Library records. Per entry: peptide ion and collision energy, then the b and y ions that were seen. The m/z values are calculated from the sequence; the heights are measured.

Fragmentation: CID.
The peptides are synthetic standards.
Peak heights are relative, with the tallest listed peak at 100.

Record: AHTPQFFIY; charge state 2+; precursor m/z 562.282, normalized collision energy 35
(182.0812,10) <y1>
(209.1033,1) <b2>
(268.1348,1) <b5 2+>
(295.1652,13) <y2>
(310.1510,1) <b3>
(341.6690,1) <b6 2+>
(407.2037,1) <b4>
(415.2032,22) <b7 2+>
(442.2336,5) <y3>
(471.7452,100) <b8 2+>
(526.7636,1) <y8 2+>
(535.2623,6) <b5>
(589.3021,4) <y4>
(682.3307,8) <b6>
(717.3607,1) <y5>
(814.4134,1) <y6>
(829.3992,29) <b7>
(915.4611,1) <y7>
(942.4832,33) <b8>

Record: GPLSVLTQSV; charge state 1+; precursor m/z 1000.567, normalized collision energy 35
(333.1768,3) <y3>
(355.1976,3) <b4>
(434.2245,7) <y4>
(454.2660,13) <b5>
(547.3086,39) <y5>
(567.3501,34) <b6>
(646.3770,10) <y6>
(668.3978,28) <b7>
(733.4091,15) <y7>
(796.4564,100) <b8>
(846.4931,2) <y8>
(883.4883,75) <b9>
(943.5459,1) <y9>

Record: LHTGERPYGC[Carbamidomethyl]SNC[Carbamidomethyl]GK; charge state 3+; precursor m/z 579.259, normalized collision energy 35
(182.5861,1) <y3 2+>
(204.1343,1) <y2>
(205.1133,1) <b4 2+>
(251.1503,24) <b2>
(269.6346,1) <b5 2+>
(347.6852,1) <b6 2+>
(352.1979,2) <b3>
(364.1649,1) <y3>
(391.6496,1) <y7 2+>
(396.2116,1) <b7 2+>
(477.7432,2) <b8 2+>
(478.2079,1) <y4>
(506.2540,1) <b9 2+>
(521.7077,1) <y9 2+>
(538.2620,2) <b5>
(565.2399,2) <y5>
(586.2693,1) <b10 2+>
(599.7582,1) <y10 2+>
(629.7853,1) <b11 2+>
(664.2795,1) <y11 2+>
(686.8068,1) <b12 2+>
(692.7903,8) <y12 2+>
(694.3631,2) <b6>
(725.2705,2) <y6>
(743.3141,100) <y13 2+>
(782.2920,2) <y7>
(791.4158,1) <b7>
(795.3328,10) <b14 2+>
(811.8436,25) <y14 2+>
(945.3553,1) <y8>
(954.4792,1) <b8>
(1011.5007,1) <b9>
(1042.4081,1) <y9>
(1171.5312,3) <b10>
(1198.5092,1) <y10>

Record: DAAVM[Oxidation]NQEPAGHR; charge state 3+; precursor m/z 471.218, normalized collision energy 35
(175.1190,2) <y1>
(185.1033,1) <y3 2+>
(187.0713,11) <b2>
(258.1085,10) <b3>
(269.1483,10) <y5 2+>
(312.1779,1) <y2>
(333.6695,1) <y6 2+>
(357.1768,7) <b4>
(369.1993,3) <y3>
(440.2365,15) <y4>
(454.7203,11) <y8 2+>
(504.2122,3) <b5>
(528.2380,60) <y9 2+>
(537.2892,21) <y5>
(577.7722,53) <y10 2+>
(613.2908,100) <y11 2+>
(618.2552,2) <b6>
(619.2670,1) <b12 2+>
(648.8093,5) <y12 2+>
(666.3318,2) <y6>
(746.3138,4) <b7>
(794.3904,1) <y7>
(875.3564,3) <b8>
(908.4333,1) <y8>

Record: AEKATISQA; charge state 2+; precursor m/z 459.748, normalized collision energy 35
(201.0870,26) <b2>
(218.1135,9) <y2>
(305.1456,70) <y3>
(329.1819,16) <b3>
(351.1951,4) <b7 2+>
(359.7083,7) <y7 2+>
(400.2191,14) <b4>
(415.2243,91) <b8 2+>
(418.2296,25) <y4>
(424.2296,7) <y8 2+>
(501.2667,32) <b5>
(519.2773,8) <y5>
(590.3144,23) <y6>
(614.3508,100) <b6>
(701.3828,29) <b7>
(718.4094,46) <y7>
(829.4414,6) <b8>
(847.4520,1) <y8>

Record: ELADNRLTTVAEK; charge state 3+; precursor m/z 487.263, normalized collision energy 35
(147.1128,2) <y1>
(174.0999,1) <y3 2+>
(223.6341,3) <y4 2+>
(243.1339,15) <b2>
(274.1579,13) <y5 2+>
(276.1554,4) <y2>
(314.1711,1) <b3>
(324.6818,18) <y6 2+>
(347.1925,21) <y3>
(350.1747,1) <b6 2+>
(381.2238,8) <y7 2+>
(406.7167,52) <b7 2+>
(429.1980,5) <b4>
(446.2609,24) <y4>
(457.2405,3) <b8 2+>
(459.2744,32) <y8 2+>
(516.2958,50) <y9 2+>
(543.2409,2) <b5>
(547.3086,77) <y5>
(557.2986,1) <b10 2+>
(573.8093,83) <y10 2+>
(592.8171,9) <b11 2+>
(609.3279,93) <y11 2+>
(648.3563,100) <y6>
(657.3384,3) <b12 2+>
(665.8699,3) <y12 2+>
(699.3420,1) <b6>
(761.4404,10) <y7>
(812.4261,1) <b7>
(1031.5844,1) <y9>

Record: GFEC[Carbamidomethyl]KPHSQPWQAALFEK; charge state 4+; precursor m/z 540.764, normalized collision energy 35
(205.0972,1) <b2>
(212.1155,1) <y3 2+>
(268.6576,2) <y4 2+>
(276.1554,3) <y2>
(286.1305,1) <b7 3+>
(304.1761,3) <y5 2+>
(311.6363,1) <b5 2+>
(315.1412,1) <b8 3+>
(334.1397,1) <b3>
(339.6947,5) <y6 2+>
(390.1783,1) <b10 3+>
(403.7240,4) <y7 2+>
(423.2238,14) <y3>
(452.2047,2) <b11 3+>
(472.2082,1) <b8 2+>
(481.2456,1) <y12 3+>
(494.1704,1) <b4>
(513.5966,4) <y13 3+>
(536.2375,6) <b9 2+>
(536.3079,6) <y4>
(545.2900,1) <y9 2+>
(556.2949,1) <y14 3+>
(579.9437,1) <b15 3+>
(584.7639,7) <b10 2+>
(607.3450,27) <y5>
(609.3193,3) <y10 2+>
(609.6384,3) <y15 3+>
(622.2654,1) <b5>
(628.9665,2) <b16 3+>
(652.8353,1) <y11 2+>
(677.8035,30) <b11 2+>
(678.3821,100) <y6>
(701.6754,1) <y17 3+>
(719.3181,1) <b6>
(721.3647,1) <y12 2+>
(741.8328,34) <b12 2+>
(769.8912,1) <y13 2+>
(777.3513,33) <b13 2+>
(806.4407,21) <y7>
(812.8699,16) <b14 2+>
(856.3770,1) <b7>
(869.4119,2) <b15 2+>
(942.9462,1) <b16 2+>
(943.4091,1) <b8>
(992.5200,1) <y8>
(1071.4677,1) <b9>
(1354.5997,1) <b11>

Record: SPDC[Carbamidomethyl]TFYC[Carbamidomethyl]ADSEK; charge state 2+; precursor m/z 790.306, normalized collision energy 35
(276.1554,3) <y2>
(300.1190,12) <b3>
(355.1447,1) <y6 2+>
(363.1874,17) <y3>
(436.6764,1) <y7 2+>
(460.1497,10) <b4>
(478.2144,15) <y4>
(510.2106,1) <y8 2+>
(549.2515,19) <y5>
(560.7344,1) <y9 2+>
(561.1973,8) <b5>
(640.7498,7) <y10 2+>
(698.2632,4) <y11 2+>
(708.2657,14) <b6>
(709.2821,67) <y6>
(746.7896,37) <y12 2+>
(872.3455,100) <y7>
(1019.4139,84) <y8>
(1031.3597,6) <b8>
(1102.3969,9) <b9>
(1120.4615,64) <y9>
(1217.4238,21) <b10>
(1280.4922,31) <y10>
(1304.4558,2) <b11>
(1395.5192,26) <y11>
(1433.4984,6) <b12>
(1492.5719,1) <y12>

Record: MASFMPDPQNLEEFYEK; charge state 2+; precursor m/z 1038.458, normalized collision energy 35
(290.1169,1) <b3>
(437.1853,4) <b4>
(439.2187,3) <y3>
(536.2533,1) <y8 2+>
(568.2258,16) <b5>
(586.2871,5) <y4>
(600.2826,4) <y9 2+>
(648.8090,4) <y10 2+>
(665.2786,3) <b6>
(706.3224,2) <y11 2+>
(715.3297,3) <y5>
(754.8488,10) <y12 2+>
(780.3055,9) <b7>
(820.3691,16) <y13 2+>
(844.3723,7) <y6>
(877.3583,4) <b8>
(893.9033,16) <y14 2+>
(937.4193,7) <y15 2+>
(957.4564,5) <y7>
(972.9379,1) <y16 2+>
(1005.4169,1) <b9>
(1071.4993,4) <y8>
(1119.4598,1) <b10>
(1199.5579,1) <y9>
(1232.5438,4) <b11>
(1296.6107,23) <y10>
(1361.5864,3) <b12>
(1411.6376,1) <y11>
(1490.6290,6) <b13>
(1508.6903,100) <y12>
(1637.6974,3) <b14>
(1639.7308,10) <y13>
(1786.7993,1) <y14>
(1800.7607,4) <b15>
(1873.8313,1) <y15>
(1929.8033,2) <b16>

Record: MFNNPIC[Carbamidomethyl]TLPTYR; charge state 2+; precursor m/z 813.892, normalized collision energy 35
(279.1162,2) <b2>
(338.1823,3) <y2>
(393.1591,4) <b3>
(439.2299,8) <y3>
(507.2020,9) <b4>
(512.2682,1) <y8 2+>
(536.2827,100) <y4>
(560.7946,10) <y9 2+>
(604.2548,4) <b5>
(617.8161,4) <y10 2+>
(649.3668,19) <y5>
(674.8375,10) <y11 2+>
(717.3389,11) <b6>
(748.3718,4) <y12 2+>
(750.4145,33) <y6>
(877.3695,5) <b7>
(910.4451,24) <y7>
(978.4172,6) <b8>
(1023.5292,7) <y8>
(1091.5012,29) <b9>
(1120.5819,40) <y9>
(1188.5540,1) <b10>
(1234.6249,7) <y10>
(1289.6017,2) <b11>
(1348.6678,4) <y11>
(1452.6650,4) <b12>
(1495.7362,1) <y12>

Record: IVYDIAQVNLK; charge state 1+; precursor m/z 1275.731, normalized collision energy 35
(374.2398,9) <y3>
(376.2231,1) <b3>
(473.3082,39) <y4>
(491.2500,31) <b4>
(601.3668,33) <y5>
(604.3341,25) <b5>
(672.4039,70) <y6>
(675.3712,33) <b6>
(785.4880,100) <y7>
(803.4298,54) <b7>
(900.5149,29) <y8>
(902.4982,67) <b8>
(1016.5411,36) <b9>
(1063.5782,46) <y9>
(1129.6252,90) <b10>
(1162.6466,5) <y10>

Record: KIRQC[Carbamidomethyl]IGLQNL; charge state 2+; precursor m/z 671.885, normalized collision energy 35
(242.1863,6) <b2>
(246.1448,5) <y2>
(343.6920,1) <b5 2+>
(374.2034,9) <y3>
(398.2874,13) <b3>
(400.2340,2) <b6 2+>
(428.7447,3) <b7 2+>
(485.2867,17) <b8 2+>
(487.2875,5) <y4>
(526.3460,20) <b4>
(544.3090,11) <y5>
(549.3160,62) <b9 2+>
(551.2953,1) <y9 2+>
(606.3375,100) <b10 2+>
(657.3930,9) <y6>
(686.3766,4) <b5>
(799.4607,62) <b6>
(817.4236,2) <y7>
(856.4822,21) <b7>
(945.4822,5) <y8>
(969.5662,55) <b8>
(1097.6248,23) <b9>
(1101.5834,24) <y9>
(1214.6674,15) <y10>